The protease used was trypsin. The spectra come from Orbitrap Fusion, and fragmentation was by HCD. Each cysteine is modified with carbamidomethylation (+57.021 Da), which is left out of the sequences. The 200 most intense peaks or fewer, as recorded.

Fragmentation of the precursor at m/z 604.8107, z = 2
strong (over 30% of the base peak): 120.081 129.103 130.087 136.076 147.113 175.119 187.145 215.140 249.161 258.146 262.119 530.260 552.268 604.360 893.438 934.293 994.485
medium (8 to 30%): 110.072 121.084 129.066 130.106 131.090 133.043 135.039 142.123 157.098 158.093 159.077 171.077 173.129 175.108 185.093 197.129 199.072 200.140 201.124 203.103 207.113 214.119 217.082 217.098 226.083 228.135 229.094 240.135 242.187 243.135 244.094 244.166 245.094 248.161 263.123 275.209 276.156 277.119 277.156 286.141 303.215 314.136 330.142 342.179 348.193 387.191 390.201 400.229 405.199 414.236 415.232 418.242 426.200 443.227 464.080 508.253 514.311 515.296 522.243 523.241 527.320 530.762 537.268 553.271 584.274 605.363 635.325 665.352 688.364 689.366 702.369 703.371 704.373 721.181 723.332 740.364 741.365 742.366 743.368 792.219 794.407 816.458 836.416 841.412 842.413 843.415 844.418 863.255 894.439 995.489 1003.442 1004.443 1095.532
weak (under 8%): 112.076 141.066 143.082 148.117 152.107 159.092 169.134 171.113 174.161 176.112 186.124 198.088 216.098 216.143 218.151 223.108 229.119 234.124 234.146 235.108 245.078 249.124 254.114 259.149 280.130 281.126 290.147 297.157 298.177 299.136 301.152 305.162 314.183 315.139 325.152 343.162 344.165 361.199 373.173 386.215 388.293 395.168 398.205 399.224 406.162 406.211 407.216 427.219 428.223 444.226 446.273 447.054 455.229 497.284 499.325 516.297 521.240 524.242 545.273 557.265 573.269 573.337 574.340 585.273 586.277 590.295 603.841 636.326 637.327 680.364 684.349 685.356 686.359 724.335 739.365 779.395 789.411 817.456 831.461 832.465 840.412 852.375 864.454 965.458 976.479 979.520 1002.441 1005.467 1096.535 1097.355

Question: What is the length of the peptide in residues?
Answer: Residue count: 11.

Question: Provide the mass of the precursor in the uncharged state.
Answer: 1207.607 Da, the result of (m/z minus 1.00728) times 2.

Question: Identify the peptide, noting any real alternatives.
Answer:
- ITTGGNIFEEK (firm, 99%)

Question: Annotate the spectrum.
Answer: 129.103 y1-H2O, 215.140 b2, 187.145 a2, 120.081 immonium F, 552.268 y4, 130.087 y1-NH3, 147.113 y1, 893.438 y8, 994.485 y9, 258.146 y2-H2O, 197.129 b2-H2O, 276.156 y2, 387.191 y3-H2O, 1095.532 y10, 405.199 y3, 330.142 int. TGGN, 665.352 y5, 995.489 y9 13C, 553.271 y4 13C, 836.416 y7, 894.439 y8 13C, 130.106 y1-H2O 13C, 229.094 int. GGN, 131.090 y1-NH3 13C, 342.179 int. GGNI, 121.084 immonium F 13C, 390.201 y6++, 779.395 y6, 216.143 b2 13C, 406.162 int. FEE, 298.177 b3-H2O, 259.149 y2-H2O 13C, 976.479 y9-H2O, 148.117 y1 13C, 1096.535 y10 13C
Likely co-fragmented peptide: GASTVNFDGITK, charge 2, m/z 605.31; its peaks: 129.066 b2, 216.098 b3, 248.161 y2, 530.260 b6, 680.364 y6, 794.407 y7